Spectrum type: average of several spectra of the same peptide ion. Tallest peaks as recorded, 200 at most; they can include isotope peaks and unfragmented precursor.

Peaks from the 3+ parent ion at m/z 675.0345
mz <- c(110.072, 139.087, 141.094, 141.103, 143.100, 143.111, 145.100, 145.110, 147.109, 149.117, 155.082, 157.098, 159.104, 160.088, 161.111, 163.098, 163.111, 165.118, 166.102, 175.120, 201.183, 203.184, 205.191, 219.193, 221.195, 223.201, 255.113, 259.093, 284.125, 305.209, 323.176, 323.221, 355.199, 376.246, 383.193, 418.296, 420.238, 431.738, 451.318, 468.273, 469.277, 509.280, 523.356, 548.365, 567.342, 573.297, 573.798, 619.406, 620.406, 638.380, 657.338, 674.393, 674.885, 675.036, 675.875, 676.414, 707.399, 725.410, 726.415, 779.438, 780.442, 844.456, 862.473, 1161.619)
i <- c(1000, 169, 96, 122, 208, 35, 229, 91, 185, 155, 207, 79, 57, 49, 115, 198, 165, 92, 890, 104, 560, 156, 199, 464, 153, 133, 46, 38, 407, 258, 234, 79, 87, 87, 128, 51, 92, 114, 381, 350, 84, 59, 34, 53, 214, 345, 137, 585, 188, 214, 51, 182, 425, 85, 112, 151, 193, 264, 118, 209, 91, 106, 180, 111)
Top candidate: [+304.2054]-YVASHPGEVC[+57.0215]PAK[+304.2054] - confident, 99%
Modifications: an iTRAQ 8-plex tag on the N-terminus, carbamidomethylation on C10 and an iTRAQ 8-plex tag on K13; Formula: C76[13C]14H143N23[15N]2O25S; Bonds covered: 9 of 12; Source protein: Alkyl hydroperoxide reductase C (ahpC, P0AE08); Order taken from the database: P6-E8, P11-A12
What each peak is: 451.318 (y1), 619.406 (y3), 779.438 (y4), 1161.619 (y8), 468.273 (b1), 567.342 (b2), 638.380 (b3), 725.410 (b4), 862.473 (b5), 431.738 (b5++), 573.297 (b8++), 707.399 (b4-H2O), 844.456 (b5-H2O), 675.036 (precursor+++), 284.125 (internal-PGE), 383.193 (internal-PGEV), 110.072 (imm. H), 305.209 (whole tag), 469.277 (b1 13C), 573.798 (b8++ 13C), 620.406 (y3 13C), 726.415 (b4 13C), 780.442 (y4 13C)

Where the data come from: The sample was prepared from Escherichia coli. Acquired with HCD fragmentation.